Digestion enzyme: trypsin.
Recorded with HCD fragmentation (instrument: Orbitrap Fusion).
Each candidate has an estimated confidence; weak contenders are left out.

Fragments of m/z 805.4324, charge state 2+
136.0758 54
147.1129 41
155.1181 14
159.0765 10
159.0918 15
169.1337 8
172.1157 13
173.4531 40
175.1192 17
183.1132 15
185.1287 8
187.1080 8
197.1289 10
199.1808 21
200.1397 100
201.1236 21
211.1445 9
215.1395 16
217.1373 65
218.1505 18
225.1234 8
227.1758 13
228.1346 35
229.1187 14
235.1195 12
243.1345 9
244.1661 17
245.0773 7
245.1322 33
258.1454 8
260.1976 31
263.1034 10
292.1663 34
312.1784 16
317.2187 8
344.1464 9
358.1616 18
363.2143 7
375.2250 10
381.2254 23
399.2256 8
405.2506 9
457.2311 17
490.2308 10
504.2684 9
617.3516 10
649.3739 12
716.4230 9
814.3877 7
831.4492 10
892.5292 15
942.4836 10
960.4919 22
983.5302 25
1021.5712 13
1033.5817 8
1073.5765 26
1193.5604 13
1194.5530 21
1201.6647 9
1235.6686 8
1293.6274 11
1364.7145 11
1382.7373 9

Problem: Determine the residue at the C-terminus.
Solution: It is lysine (K).

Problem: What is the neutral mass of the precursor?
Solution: 1608.850 Da [(m/z − 1.00728) × 2].

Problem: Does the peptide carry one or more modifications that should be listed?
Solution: No, none to report.

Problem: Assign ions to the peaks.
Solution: 200.1397 (a2) | 147.1129 (y1) | 228.1346 (b2) | 381.2254 (y3) | 244.1661 (y2) | 892.5292 (y8) | 1021.5712 (y9) | 1364.7145 (y12-H2O) | 490.2308 (b4) | 344.1464 (internal DVE) | 1382.7373 (y12) | 1235.6686 (y11) | 399.2256 (internal ADVL) | 363.2143 (y3-H2O)

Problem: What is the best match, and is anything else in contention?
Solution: NIFDVEADVLIHPK 0.95
Probably mixed in: MIYKIEDVLEDIK, 2+, precursor 804.93. Ions: 245.1322 (b2) | 260.1976 (y2) | 375.2250 (y3) | 504.2684 (y4) | 617.3516 (y5) | 649.3739 (b5) | 716.4230 (y6) | 831.4492 (y7) | 960.4919 (y8) | 1073.5765 (y9) | 1201.6647 (y10)